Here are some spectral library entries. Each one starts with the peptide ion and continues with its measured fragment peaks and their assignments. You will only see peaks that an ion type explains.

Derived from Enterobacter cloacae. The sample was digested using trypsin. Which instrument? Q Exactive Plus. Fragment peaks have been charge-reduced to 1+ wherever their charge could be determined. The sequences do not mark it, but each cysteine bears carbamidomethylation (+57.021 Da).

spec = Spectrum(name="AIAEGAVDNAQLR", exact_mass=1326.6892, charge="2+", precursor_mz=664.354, msms=[(101.071,5,"immonium Q"),(102.056,5,"immonium E"),(112.088,2,"immonium R-NH3"),(129.066,3,"int. GA"),(143.118,9,"int. AV-CO"),(157.134,66,"a2"),(158.093,4,"y1-NH3"),(171.113,10,"int. AV"),(173.093,10,"int. AE-CO"),(175.119,21,"y1"),(185.129,56,"b2"),(186.088,7,"int. NA"),(187.072,2,"int. EG"),(201.087,25,"int. AE"),(256.166,27,"b3"),(258.109,18,"int. AEG"),(288.203,4,"y2"),(329.147,15,"int. VDN"),(357.215,3,"a4"),(385.209,3,"b4"),(400.182,7,"int. AVDN"),(416.263,6,"y3"),(487.302,11,"y4"),(513.269,3,"b6"),(601.344,34,"y5"),(699.341,5,"y6-NH3"),(716.369,69,"y6"),(815.438,57,"y7"),(886.477,23,"y8"),(926.464,3,"y9-NH3"),(943.497,100,"y9"),(1054.531,7,"y10-H2O"),(1072.540,40,"y10"),(1143.577,63,"y11")])
Confidence: near certain